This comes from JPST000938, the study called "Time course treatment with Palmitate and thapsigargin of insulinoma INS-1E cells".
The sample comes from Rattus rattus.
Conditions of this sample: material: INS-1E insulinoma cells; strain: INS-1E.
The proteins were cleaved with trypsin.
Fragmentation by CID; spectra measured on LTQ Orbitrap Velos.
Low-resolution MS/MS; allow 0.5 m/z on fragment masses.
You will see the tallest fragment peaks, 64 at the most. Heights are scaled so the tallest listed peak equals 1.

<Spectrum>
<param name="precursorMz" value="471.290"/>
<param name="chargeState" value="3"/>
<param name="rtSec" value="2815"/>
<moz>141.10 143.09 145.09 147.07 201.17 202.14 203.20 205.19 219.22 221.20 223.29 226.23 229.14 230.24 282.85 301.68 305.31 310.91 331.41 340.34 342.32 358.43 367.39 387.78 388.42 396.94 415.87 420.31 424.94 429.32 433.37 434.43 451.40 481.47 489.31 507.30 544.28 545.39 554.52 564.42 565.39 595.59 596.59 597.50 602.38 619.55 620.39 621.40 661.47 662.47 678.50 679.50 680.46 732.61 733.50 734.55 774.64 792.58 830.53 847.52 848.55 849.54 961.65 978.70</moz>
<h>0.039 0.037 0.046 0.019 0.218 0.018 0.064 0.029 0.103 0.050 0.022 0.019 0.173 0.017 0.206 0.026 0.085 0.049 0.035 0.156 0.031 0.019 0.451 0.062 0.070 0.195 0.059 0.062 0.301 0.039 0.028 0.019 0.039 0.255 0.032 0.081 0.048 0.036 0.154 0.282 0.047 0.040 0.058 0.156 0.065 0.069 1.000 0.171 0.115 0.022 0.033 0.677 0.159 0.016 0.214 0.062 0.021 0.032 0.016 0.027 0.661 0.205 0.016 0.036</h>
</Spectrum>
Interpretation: (itraq8)-DSLIDLK(itraq8) (confidence 80%) / (itraq8)-DSILDIK(itraq8) (confidence 10%) / (itraq8)-DSLLDIK(itraq8) (confidence 10%)
Measured neutral mass: 1410.848 Da
What each peak is, taking the likeliest candidate: [(282.85, "y2++"), (340.34, "y3++"), (367.39, "b4++"), (396.94, "y4++"), (415.87, "b5-H2O++"), (420.31, "b1"), (424.94, "b5++"), (433.37, "y1-H2O"), (451.40, "y1"), (481.47, "b6++"), (489.31, "b2-H2O"), (507.30, "b2"), (564.42, "y2"), (565.39, "y2 iso1"), (602.38, "b3-H2O"), (620.39, "b3"), (621.40, "b3 iso1"), (661.47, "y3-H2O"), (679.50, "y3"), (680.46, "y3 iso1"), (733.50, "b4"), (734.55, "b4 iso1"), (792.58, "y4"), (848.55, "b5"), (849.54, "b5 iso1"), (961.65, "b6")]